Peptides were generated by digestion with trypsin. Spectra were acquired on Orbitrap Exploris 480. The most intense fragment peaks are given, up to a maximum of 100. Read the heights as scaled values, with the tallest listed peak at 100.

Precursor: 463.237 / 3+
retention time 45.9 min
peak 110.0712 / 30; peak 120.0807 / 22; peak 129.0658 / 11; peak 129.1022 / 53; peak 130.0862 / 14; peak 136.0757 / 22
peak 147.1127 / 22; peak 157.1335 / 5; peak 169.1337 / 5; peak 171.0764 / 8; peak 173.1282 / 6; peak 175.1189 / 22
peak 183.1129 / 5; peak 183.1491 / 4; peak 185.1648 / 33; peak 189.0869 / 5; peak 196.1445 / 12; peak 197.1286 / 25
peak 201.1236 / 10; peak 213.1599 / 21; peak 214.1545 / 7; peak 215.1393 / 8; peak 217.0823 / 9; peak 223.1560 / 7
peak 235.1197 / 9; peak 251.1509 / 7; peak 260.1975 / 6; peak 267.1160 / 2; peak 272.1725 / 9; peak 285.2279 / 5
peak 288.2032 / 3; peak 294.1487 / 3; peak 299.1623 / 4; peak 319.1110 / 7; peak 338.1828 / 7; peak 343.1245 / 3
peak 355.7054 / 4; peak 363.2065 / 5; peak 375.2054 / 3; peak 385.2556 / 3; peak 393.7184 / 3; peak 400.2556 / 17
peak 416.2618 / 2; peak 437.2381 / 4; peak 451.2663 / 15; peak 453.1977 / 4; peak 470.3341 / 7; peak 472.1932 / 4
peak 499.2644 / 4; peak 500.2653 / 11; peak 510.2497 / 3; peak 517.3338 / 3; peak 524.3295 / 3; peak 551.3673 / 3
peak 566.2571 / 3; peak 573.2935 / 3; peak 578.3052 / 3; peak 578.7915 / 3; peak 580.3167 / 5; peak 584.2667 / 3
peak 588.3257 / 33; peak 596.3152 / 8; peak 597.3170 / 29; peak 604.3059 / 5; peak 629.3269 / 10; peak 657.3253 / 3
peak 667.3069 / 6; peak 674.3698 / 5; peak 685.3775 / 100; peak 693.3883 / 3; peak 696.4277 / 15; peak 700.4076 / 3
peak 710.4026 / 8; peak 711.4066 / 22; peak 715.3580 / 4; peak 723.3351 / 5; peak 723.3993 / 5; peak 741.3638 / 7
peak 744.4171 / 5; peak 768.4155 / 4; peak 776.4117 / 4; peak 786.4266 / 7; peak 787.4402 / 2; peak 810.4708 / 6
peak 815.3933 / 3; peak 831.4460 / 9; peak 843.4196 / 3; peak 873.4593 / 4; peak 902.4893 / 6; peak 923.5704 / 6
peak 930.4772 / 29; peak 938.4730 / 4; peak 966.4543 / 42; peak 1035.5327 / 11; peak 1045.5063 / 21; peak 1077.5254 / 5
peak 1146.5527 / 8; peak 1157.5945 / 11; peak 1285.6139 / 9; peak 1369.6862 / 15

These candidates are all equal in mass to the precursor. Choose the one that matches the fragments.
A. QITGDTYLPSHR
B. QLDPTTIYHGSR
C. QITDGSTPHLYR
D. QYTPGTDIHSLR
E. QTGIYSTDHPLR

Which one? C, QITDGSTPHLYR. b and y ion matches: 5 for A, 2 for B, 11 for C, 2 for D and 3 for E.

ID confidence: 99%
Ion assignments: 685.38 = y5, 588.33 = y4, 110.07 = imm(H), 930.48 = y8, 175.12 = y1, 136.08 = imm(Y), 1045.51 = y9, 451.27 = y3, 1146.55 = y10, 338.18 = y2, 786.43 = y6, 214.15 = a2, 873.46 = y7, 768.42 = y6-H2O, 584.27 = b6-H2O, 393.72 = y6^2